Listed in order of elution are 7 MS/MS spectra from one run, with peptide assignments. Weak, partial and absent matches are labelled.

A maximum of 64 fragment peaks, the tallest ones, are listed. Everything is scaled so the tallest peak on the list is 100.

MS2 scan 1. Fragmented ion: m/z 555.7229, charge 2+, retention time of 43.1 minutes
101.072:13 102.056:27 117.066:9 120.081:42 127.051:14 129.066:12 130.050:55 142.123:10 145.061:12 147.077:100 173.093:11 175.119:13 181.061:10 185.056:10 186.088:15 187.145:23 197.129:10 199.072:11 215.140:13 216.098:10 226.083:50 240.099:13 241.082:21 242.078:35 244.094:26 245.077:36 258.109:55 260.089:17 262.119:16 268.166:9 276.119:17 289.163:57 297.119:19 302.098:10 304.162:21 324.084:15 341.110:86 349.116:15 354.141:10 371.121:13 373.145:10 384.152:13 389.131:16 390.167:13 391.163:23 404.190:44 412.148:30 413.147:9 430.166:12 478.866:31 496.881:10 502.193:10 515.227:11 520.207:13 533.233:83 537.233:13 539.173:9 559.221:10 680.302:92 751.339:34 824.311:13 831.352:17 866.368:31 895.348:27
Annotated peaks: {"102.056": "a1", "120.081": "imm(F)", "175.119": "y1", "216.098": "a2", "226.083": "b2-H2O", "244.094": "b2", "245.077": "int ED", "289.163": "y3", "302.098": "int EDG", "341.110": "b3-H2O", "404.190": "y4", "412.148": "b4-H2O", "515.227": "y5-H2O", "533.233": "y5", "559.221": "b5-H2O", "680.302": "y6", "751.339": "y7", "866.368": "y8"}
Putative IDs:
#1 ENDAFEDGGR selected as M+1 - 0.90

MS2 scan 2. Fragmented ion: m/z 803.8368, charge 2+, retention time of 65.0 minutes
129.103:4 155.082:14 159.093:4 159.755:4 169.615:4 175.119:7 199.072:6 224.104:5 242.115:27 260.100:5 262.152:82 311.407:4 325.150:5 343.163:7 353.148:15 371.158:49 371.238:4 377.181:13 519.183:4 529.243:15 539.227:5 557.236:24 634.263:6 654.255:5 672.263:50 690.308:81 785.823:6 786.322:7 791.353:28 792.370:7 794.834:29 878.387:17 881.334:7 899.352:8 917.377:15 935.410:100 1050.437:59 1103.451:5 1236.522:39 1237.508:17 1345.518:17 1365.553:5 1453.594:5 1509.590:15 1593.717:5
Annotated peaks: {"155.082": "b2", "159.093": "imm(W)", "175.119": "y1", "224.104": "b3-H2O", "242.115": "b3", "262.152": "y2", "343.163": "a4", "353.148": "b4-H2O", "371.158": "b4", "377.181": "y3", "529.243": "a5", "539.227": "b5-H2O", "557.236": "b5", "654.255": "b6-H2O", "672.263": "b6", "690.308": "y6", "791.353": "y7", "794.834": "parent-H2O(2+)", "878.387": "y8", "899.352": "b9-H2O", "917.377": "b9", "935.410": "y9", "1050.437": "y10", "1236.522": "y11", "1345.518": "b13", "1365.553": "y12"}
Putative IDs:
#1 PGSEWDGSTPSEDSR - 0.99

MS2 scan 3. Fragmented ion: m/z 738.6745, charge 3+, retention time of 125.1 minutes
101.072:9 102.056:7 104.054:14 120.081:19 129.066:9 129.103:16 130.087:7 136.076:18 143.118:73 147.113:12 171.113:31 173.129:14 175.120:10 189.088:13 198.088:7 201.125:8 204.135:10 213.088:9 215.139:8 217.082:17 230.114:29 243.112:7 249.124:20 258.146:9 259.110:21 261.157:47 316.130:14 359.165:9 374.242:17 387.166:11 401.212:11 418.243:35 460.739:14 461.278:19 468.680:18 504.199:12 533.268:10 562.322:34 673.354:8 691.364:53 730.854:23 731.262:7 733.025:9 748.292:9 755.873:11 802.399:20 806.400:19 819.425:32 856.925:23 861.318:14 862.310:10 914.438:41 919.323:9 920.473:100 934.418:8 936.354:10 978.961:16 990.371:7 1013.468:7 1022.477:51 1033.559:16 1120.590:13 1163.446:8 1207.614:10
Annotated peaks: {"101.072": "imm(Q)", "102.056": "a1", "104.054": "imm(M)", "120.081": "imm(F)", "129.066": "int GA", "129.103": "y1-H2O", "130.087": "y1-NH3", "143.118": "int LG-CO", "147.113": "y1", "171.113": "int LG", "173.129": "int SI-CO", "189.088": "int TS", "201.125": "int SI", "204.135": "y2", "215.139": "int IT", "230.114": "int TQ", "243.112": "int GAN", "249.124": "a2", "258.146": "int SLG", "259.110": "b2-H2O", "261.157": "y3", "316.130": "b3-H2O", "374.242": "y4", "387.166": "b4-H2O", "401.212": "y8-H2O(2+)", "460.739": "y9(2+)", "461.278": "y5", "562.322": "y6", "673.354": "y7-H2O", "691.364": "y7", "731.262": "b7-NH3", "748.292": "b7", "802.399": "y8-NH3", "819.425": "y8", "861.318": "b8-H2O", "862.310": "b8-NH3", "919.323": "b9-NH3", "920.473": "y9", "936.354": "b9", "990.371": "b10-NH3", "1033.559": "y10", "1120.590": "y11", "1163.446": "b12-H2O", "1207.614": "y12"}
Putative IDs:
#1 EFGANDNMGASSITQETSLGGK - 0.99

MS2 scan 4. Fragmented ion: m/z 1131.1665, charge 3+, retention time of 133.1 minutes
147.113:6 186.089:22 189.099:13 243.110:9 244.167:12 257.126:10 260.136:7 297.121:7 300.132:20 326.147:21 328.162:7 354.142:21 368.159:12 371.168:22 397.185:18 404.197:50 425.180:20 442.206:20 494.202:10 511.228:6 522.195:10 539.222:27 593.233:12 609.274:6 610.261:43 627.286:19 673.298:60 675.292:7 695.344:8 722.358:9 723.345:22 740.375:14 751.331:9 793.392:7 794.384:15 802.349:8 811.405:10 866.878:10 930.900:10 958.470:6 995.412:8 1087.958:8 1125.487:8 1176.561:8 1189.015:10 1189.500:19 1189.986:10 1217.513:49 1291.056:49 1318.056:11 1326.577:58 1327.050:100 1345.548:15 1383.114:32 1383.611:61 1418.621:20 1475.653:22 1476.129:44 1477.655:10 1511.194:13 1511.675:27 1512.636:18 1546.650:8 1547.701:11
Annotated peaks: {"147.113": "y1", "186.089": "int GQ", "243.110": "int GGQ", "244.167": "y2", "257.126": "int GQA", "300.132": "b4", "328.162": "int GQAA", "354.142": "b5-NH3", "371.168": "b5", "404.197": "y3", "425.180": "b6-NH3", "442.206": "b6", "539.222": "b7-NH3", "609.274": "b8-H2O", "610.261": "b8-NH3", "627.286": "b8", "673.298": "y6", "722.358": "b9-H2O", "723.345": "b9-NH3", "740.375": "b9", "751.331": "y14(2+)", "793.392": "b10-H2O", "794.384": "b10-NH3", "802.349": "y7", "811.405": "b10", "930.900": "y17(2+)", "958.470": "b11", "995.412": "y18(2+)", "1125.487": "parent-NH3(3+)", "1189.015": "y21(2+)", "1217.513": "y22(2+)", "1291.056": "y23(2+)", "1318.056": "y24-NH3(2+)", "1326.577": "y24(2+)", "1345.548": "y13", "1383.114": "y25(2+)", "1383.611": "y25(2+) iso1", "1418.621": "y26(2+)", "1475.653": "y27(2+)"}
Putative IDs:
#1 GGGQAANALAFGNSWQ(deam)EETRPGC(cam)GATEPGDC(cam)PK - 0.85
#2 GGGQAANALAFGN(deam)SWQEETRPGC(cam)GATEPGDC(cam)PK - 0.10
The peaks do not settle the modification site.

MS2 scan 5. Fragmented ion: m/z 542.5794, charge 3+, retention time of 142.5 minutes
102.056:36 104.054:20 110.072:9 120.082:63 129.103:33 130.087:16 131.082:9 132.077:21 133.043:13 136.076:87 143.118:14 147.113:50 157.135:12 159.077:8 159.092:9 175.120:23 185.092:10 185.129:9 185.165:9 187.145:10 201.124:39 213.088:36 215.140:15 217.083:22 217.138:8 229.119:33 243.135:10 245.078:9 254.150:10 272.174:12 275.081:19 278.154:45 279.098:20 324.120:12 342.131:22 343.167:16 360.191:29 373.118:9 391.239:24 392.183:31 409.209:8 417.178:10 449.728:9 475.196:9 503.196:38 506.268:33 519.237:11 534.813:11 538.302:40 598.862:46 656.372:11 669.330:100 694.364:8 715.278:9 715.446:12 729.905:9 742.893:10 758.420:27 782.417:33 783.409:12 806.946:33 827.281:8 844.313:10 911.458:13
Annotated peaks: {"102.056": "imm(E)", "104.054": "imm(M)", "129.103": "y1-H2O", "130.087": "y1-NH3", "133.043": "imm(C(cam))", "136.076": "imm(Y)", "147.113": "y1", "185.092": "int PD-CO", "201.124": "a2", "213.088": "int PD", "215.140": "int EL-CO", "217.083": "int DE-CO", "229.119": "b2", "243.135": "int EL", "245.078": "int DE", "275.081": "int NC(cam)", "278.154": "y2", "279.098": "int YD", "324.120": "int PDE-H2O", "342.131": "int PDE", "343.167": "b3", "373.118": "int C(cam)PD", "391.239": "y3", "392.183": "int LYD", "475.196": "a4", "503.196": "b4", "506.268": "y4", "669.330": "y5", "715.278": "b6", "782.417": "y6", "827.281": "b7-NH3", "844.313": "b7", "911.458": "y7"}
Putative IDs:
#1 VENC(cam)PDELYDIMK - 0.99

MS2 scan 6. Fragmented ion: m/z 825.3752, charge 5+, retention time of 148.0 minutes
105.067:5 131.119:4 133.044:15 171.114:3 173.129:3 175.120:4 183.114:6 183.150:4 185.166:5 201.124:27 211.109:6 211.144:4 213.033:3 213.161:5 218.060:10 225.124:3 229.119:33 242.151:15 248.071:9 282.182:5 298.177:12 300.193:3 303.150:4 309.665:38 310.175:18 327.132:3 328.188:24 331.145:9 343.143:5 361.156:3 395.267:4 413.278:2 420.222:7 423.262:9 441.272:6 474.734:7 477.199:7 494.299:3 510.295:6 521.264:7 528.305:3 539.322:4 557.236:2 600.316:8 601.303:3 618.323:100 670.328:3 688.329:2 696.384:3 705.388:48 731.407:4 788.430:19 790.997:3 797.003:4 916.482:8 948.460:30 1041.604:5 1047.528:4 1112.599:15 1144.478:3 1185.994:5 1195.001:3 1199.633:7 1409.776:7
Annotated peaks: {"133.044": "imm(C(cam))", "171.114": "int GL", "175.120": "y1", "183.150": "int LP-CO", "185.166": "int VL-CO", "201.124": "a2", "211.109": "b2-H2O", "211.144": "int LP", "213.161": "int VL", "218.060": "int C(cam)G", "229.119": "b2", "248.071": "int SC(cam)", "300.193": "a3", "309.665": "y6(2+)", "310.175": "b3-H2O", "327.132": "int PN(deam)GG", "328.188": "b3", "331.145": "int C(cam)GL", "343.143": "int LSC(cam)-H2O", "361.156": "int LSC(cam)", "413.278": "a4", "420.222": "y4", "423.262": "b4-H2O", "441.272": "b4", "474.734": "y9(2+)", "510.295": "b5-H2O", "521.264": "y5", "528.305": "b5", "600.316": "y6-H2O", "618.323": "y6", "670.328": "b6-H2O", "688.329": "b6", "731.407": "y7", "788.430": "y8", "948.460": "y9", "1047.528": "y10"}
Putative IDs:
#1 EVVLSC(cam)PN(deam)GGSLTHTYTHIESC(cam)QC(cam)QDTVC(cam)GLPTGTSR - 0.70
#2 EVVLSC(cam)PNGGSLTHTYTHIESC(cam)QC(cam)Q(deam)DTVC(cam)GLPTGTSR - 0.10
#3 EVVLSC(cam)PNGGSLTHTYTHIESC(cam)Q(deam)C(cam)QDTVC(cam)GLPTGTSR - 0.10
The peaks do not settle the modification site.

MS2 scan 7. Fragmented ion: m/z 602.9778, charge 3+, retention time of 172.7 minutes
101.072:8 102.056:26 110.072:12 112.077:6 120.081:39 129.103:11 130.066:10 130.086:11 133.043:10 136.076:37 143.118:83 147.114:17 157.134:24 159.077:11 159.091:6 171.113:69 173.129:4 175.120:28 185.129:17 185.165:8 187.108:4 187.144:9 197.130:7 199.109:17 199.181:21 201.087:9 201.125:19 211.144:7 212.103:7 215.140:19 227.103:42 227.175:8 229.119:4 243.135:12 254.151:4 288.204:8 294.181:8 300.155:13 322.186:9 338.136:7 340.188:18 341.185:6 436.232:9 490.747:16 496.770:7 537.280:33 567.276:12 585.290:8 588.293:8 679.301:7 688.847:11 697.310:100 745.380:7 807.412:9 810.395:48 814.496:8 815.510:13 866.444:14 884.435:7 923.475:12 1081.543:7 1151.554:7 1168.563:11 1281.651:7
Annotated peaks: {"102.056": "imm(E)", "120.081": "imm(F)", "133.043": "imm(C(cam))", "143.118": "a2", "159.077": "int GT", "171.113": "b2", "173.129": "int LS-CO", "175.120": "y1", "187.144": "int TL-CO", "197.130": "int TL-H2O", "199.109": "int EP-CO", "199.181": "int LI-CO", "201.125": "int LS", "215.140": "int TL", "227.103": "int EP", "227.175": "int LI", "243.135": "int LE", "300.155": "b3", "322.186": "y2", "340.188": "int LEP", "436.232": "y3", "537.280": "y4", "585.290": "int PELSGT", "679.301": "y5-H2O", "697.310": "y5", "745.380": "y13-H2O(2+)", "810.395": "y6", "866.444": "y15-H2O(2+)", "884.435": "b9", "923.475": "y7", "1081.543": "y9", "1151.554": "y10-NH3", "1168.563": "y10", "1281.651": "y11"}
Putative IDs:
#1 GLEPELSGTLIC(cam)TNFR - 0.99

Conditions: Sample: Homo sapiens. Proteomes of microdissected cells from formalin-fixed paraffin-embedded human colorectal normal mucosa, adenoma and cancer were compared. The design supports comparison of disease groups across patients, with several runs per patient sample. Conditions of this sample: material: colorectal tissue, microdissected cells (FFPE); clinical group: adenoma. The protease here was trypsin. Fragmentation by HCD.